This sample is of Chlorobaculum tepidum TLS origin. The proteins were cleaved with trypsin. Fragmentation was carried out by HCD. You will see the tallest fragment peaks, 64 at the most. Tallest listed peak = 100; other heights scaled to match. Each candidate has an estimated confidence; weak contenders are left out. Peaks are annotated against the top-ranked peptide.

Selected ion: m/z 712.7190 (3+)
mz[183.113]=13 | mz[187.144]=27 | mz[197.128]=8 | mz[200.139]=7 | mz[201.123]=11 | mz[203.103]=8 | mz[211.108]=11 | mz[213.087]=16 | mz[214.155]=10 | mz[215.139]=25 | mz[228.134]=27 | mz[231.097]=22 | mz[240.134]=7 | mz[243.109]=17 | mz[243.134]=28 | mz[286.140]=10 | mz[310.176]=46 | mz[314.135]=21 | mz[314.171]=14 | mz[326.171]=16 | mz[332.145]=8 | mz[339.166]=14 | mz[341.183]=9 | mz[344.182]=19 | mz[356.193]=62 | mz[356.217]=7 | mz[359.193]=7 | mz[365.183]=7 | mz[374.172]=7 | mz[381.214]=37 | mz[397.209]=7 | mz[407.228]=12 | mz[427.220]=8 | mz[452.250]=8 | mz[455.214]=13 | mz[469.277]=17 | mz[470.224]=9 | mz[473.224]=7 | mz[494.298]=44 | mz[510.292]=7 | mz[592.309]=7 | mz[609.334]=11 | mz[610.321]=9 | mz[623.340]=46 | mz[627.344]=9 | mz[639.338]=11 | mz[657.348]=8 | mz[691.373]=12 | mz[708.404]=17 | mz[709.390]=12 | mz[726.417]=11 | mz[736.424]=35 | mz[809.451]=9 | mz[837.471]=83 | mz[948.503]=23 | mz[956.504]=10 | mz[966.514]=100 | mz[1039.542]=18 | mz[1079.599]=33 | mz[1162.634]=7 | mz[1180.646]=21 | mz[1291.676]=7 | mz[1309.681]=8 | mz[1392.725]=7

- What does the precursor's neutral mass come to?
  Taking the proton mass 1.00728 off the m/z and then multiplying by 3 gives 2135.135 Da.

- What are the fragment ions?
  310.176 [y2 +YK], 381.214 [y3 +A], 494.298 [y4 +L], 623.340 [y5 +E], 736.424 [y6 +I], 837.471 [y7 +T], 966.514 [y8 +E], 1079.599 [y9 +L], 1180.646 [y10 +T], 1309.681 [y11 +E], 228.134 [b2 +LN], 356.193 [b3 +Q], 469.277 [b4 +I], 627.344 [b6 +GT], 726.417 [b7 +V], 956.504 [b9 +TE], 948.503 [y8-H2O], 1162.634 [y10-H2O], 1291.676 [y11-H2O], 1392.725 [y12-H2O], 211.108 [b2-NH3], 339.166 [b3-NH3], 452.250 [b4-NH3], 609.334 [b6-H2O], 610.321 [b6-NH3], 708.404 [b7-H2O], 709.390 [b7-NH3], 809.451 [b8-H2O], 1039.542 [b10-H2O], 200.139 [a2], 183.113 [internal TV-H2O], 187.144 [internal TL-CO], 197.128 [internal TL-H2O], 201.123 [internal TV], 203.103 [internal TE-CO], 213.087 [internal TE-H2O], 215.139 [internal TL], 231.097 [internal TE], 243.109 [internal NQ], 243.134 [internal LE], 314.135 [internal TET-H2O], 314.171 [internal ELA], 326.171 [internal ETL-H2O], 332.145 [internal TET], 344.182 [internal ETL], 356.217 [internal IEL], 359.193 [internal GTVT], 473.224 [internal ETLE]

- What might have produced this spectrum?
  LNQIGTVTETLETIELAYK (confidence 99%)

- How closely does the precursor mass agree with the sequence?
  theoretical_mz=712.7193; error=-0.5 ppm.